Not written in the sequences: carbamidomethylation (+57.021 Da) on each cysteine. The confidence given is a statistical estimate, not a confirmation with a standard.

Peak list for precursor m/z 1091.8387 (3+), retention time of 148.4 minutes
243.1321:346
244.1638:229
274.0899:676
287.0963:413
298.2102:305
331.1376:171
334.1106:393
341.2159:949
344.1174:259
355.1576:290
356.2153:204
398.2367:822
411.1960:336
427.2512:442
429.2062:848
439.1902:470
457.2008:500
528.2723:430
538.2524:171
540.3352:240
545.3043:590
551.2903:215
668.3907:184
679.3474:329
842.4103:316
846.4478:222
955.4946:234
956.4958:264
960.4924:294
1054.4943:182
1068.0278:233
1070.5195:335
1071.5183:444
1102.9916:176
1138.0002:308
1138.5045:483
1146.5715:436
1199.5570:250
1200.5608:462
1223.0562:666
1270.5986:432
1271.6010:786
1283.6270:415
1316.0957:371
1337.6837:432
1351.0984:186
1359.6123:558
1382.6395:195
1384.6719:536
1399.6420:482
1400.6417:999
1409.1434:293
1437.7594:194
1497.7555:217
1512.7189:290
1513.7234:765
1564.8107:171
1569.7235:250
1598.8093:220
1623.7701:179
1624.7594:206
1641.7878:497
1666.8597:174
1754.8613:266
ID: GGGDGIVSWGLADDEDMTLTHWNGMIFGPPK - 99%
Modifications: none
Bonds covered: 19 of 30
Order not fixed by the main ion series: G1-D4, G10-L11, D13-M17, G24-I26, P30-K31
Ion assignments:
243.1321:346 unassigned
244.1638:229 y2
274.0899:676 unassigned
287.0963:413 b4
298.2102:305 unassigned
331.1376:171 internal SWG
334.1106:393 unassigned
341.2159:949 y3
344.1174:259 b5
355.1576:290 unassigned
356.2153:204 unassigned
398.2367:822 y4
411.1960:336 unassigned
427.2512:442 unassigned
429.2062:848 a6
439.1902:470 b6-H2O
457.2008:500 b6
528.2723:430 y5-NH3
538.2524:171 b7-H2O
540.3352:240 unassigned
545.3043:590 y5
551.2903:215 unassigned
668.3907:184 unassigned
679.3474:329 unassigned
842.4103:316 unassigned
846.4478:222 y8
955.4946:234 unassigned
956.4958:264 unassigned
960.4924:294 y9
1054.4943:182 unassigned
1068.0278:233 unassigned
1070.5195:335 b12
1071.5183:444 b12 13C
1102.9916:176 unassigned
1138.0002:308 y20++
1138.5045:483 y20++ 13C
1146.5715:436 y10
1199.5570:250 unassigned
1200.5608:462 unassigned
1223.0562:666 y22++
1270.5986:432 unassigned
1271.6010:786 unassigned
1283.6270:415 y11
1316.0957:371 y23++
1337.6837:432 unassigned
1351.0984:186 y24-NH3++
1359.6123:558 y24++
1382.6395:195 unassigned
1384.6719:536 y12
1399.6420:482 unassigned
1400.6417:999 y25-NH3++
1409.1434:293 y25++
1437.7594:194 unassigned
1497.7555:217 y13
1512.7189:290 unassigned
1513.7234:765 unassigned
1564.8107:171 unassigned
1569.7235:250 unassigned
1598.8093:220 y14
1623.7701:179 unassigned
1624.7594:206 unassigned
1641.7878:497 unassigned
1666.8597:174 unassigned
1754.8613:266 unassigned

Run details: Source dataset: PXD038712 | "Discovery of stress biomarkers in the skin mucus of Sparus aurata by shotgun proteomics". Origin (species): Sparus aurata. Conditions of this sample: material: skin mucus; treatment: hypoxia. For digestion, trypsin was used. The instrument was Q Exactive.